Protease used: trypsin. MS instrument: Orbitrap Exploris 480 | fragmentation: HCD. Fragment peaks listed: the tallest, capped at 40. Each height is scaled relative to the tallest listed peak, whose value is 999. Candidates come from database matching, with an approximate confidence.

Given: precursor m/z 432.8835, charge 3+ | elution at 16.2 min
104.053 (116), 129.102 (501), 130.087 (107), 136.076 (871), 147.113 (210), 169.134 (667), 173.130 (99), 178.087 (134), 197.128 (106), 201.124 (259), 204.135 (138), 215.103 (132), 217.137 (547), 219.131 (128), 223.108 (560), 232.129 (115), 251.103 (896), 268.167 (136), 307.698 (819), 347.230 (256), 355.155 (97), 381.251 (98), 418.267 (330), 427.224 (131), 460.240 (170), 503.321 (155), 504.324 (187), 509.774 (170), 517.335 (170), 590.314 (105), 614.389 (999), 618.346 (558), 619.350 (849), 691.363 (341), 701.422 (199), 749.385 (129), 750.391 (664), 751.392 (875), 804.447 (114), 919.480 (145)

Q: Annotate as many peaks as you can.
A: 147.113 [y1+ +K], 204.135 [y2+ +G], 590.314 [y5+ +EKE], 691.363 [y6+ +T], 804.447 [y7+ +I], 919.480 [y8+ +D], 460.240 [y8++], 509.774 [y9++ +V], 129.102 [y1-H2O+], 130.087 [y1-NH3+], 251.103 [a2+], 136.076 [imm. Y]

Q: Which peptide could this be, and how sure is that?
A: DYVDITEKEGK
P(correct): 0.99
Apparently also in the isolation window: IMDGVTVK [z=2] - 347.230 [y3+], 503.321 [y5+], 618.346 [y6+], 749.385 [y7+]